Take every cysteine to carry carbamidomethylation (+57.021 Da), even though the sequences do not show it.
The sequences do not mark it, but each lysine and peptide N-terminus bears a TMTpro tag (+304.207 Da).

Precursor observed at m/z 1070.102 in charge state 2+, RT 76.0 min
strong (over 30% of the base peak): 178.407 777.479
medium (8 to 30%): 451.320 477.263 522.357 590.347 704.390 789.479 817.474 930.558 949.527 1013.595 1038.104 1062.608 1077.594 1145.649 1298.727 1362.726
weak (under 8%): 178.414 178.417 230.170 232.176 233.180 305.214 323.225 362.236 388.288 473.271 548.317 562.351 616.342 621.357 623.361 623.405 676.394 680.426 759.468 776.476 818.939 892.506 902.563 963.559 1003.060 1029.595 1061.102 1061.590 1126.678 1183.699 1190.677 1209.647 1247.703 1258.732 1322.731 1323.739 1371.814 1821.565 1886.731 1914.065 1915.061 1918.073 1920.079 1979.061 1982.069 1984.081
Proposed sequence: GDINLLM[Oxidation]LGDPGTAK
Reliability: firm
PTMs: oxidation on M7
Chemical formula: C81[13C]14H161N19[15N]4O29S
Share of listed intensity explained: 75%
Cleavages seen: 14 of 14
Observed mass: 2138.189 Da
Residues the ladder does not order: none
Peak assignments: tag ion 305.21, b_1 362.24, y_1 451.32, b_2 477.26, y_2 522.36, a_3 562.35, b_3 590.35, y_3 623.41, a_4 676.39, y_4 680.43, b_4 704.39, y_5-H2O 759.47, y_5 777.48, a_5 789.48, b_5 817.47, y_6 892.51, a_6 902.56, b_6 930.56, y_7 949.53, b_7-CH4SO 1013.60, prec-CH4SO^2 1038.10, prec-H2O^2 1061.10, prec-NH3^2 1061.59, y_8 1062.61, b_7 1077.59, b_8-CH4SO 1126.68, y_9-CH4SO 1145.65, b_9-CH4SO 1183.70, b_8 1190.68, y_9 1209.65, b_9 1247.70, y_10-CH4SO 1258.73, b_10-CH4SO 1298.73, y_10 1322.73, y_10 iso1 1323.74, b_10 1362.73, y_11-CH4SO 1371.81

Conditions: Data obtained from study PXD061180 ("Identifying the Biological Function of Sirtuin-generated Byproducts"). Sample origin: Homo sapiens. Recorded for this sample: strain: HCT116; material: cell lysate; extract: soluble fraction after 48-58 °C heat gradient; multiplexed treatments: water control, O-acetyl-ADP-ribose, ADP-ribose, nicotinamide, NAD, AMP (1 mM each). The enzyme used for digestion was trypsin. Fragmentation was carried out by HCD, with Orbitrap Fusion Lumos as the instrument.